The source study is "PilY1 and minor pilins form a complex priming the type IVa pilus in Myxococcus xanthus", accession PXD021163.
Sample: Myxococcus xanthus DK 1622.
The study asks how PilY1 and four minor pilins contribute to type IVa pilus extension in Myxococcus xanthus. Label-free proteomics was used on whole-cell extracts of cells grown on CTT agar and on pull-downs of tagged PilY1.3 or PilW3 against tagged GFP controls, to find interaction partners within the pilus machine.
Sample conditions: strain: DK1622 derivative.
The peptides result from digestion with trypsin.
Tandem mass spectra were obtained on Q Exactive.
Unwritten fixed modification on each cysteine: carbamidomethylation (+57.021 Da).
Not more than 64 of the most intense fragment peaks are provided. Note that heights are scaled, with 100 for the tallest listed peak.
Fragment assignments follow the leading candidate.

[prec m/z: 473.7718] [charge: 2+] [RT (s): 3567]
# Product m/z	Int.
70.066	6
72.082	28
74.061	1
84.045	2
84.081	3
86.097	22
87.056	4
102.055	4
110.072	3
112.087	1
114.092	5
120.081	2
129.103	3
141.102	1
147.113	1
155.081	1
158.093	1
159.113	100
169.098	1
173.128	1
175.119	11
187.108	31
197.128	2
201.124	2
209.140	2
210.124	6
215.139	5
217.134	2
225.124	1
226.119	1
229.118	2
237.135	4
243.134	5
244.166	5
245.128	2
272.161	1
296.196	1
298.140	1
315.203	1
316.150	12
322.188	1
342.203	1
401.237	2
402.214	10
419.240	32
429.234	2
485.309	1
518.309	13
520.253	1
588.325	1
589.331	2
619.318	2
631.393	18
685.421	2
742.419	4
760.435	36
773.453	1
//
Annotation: 175.12 (y1 +R) | 322.19 (y2 +F) | 419.24 (y3 +P) | 518.31 (y4 +V) | 631.39 (y5 +L) | 760.44 (y6 +E) | 187.11 (b2 +SV) | 316.15 (b3 +E) | 429.23 (b4 +L) | 158.09 (y1-17) | 402.21 (y3-17) | 742.42 (y6-18) | 169.10 (b2-18) | 298.14 (b3-18) | 159.11 (a2) | 401.24 (a4) | 197.13 (internal-VP) | 201.12 (internal-VE-28) | 215.14 (internal-EL-28) | 217.13 (internal-PF-28) | 225.12 (internal-EL-18) | 229.12 (internal-VE) | 243.13 (internal-EL) | 245.13 (internal-PF) | 342.20 (internal-VEL) | 70.07 (imm. P) | 72.08 (imm. V) | 84.05 (imm. E-18) | 86.10 (imm. L/I) | 102.06 (imm. E) | 112.09 (imm. R-17) | 120.08 (imm. F)
Call: SVELVPFR - 0.99
Modifications: none
Elemental formula: C44H71N11O12
Calculated mass: 945.5284 Da
Mass error: +0.7 ppm
Protein match: Glycosyl hyrolase, family 3 (MXAN_6621, Q1CXY4)
Location: 200-207
Observed mass: 945.529 Da
Stretches of unproven order: S1-V2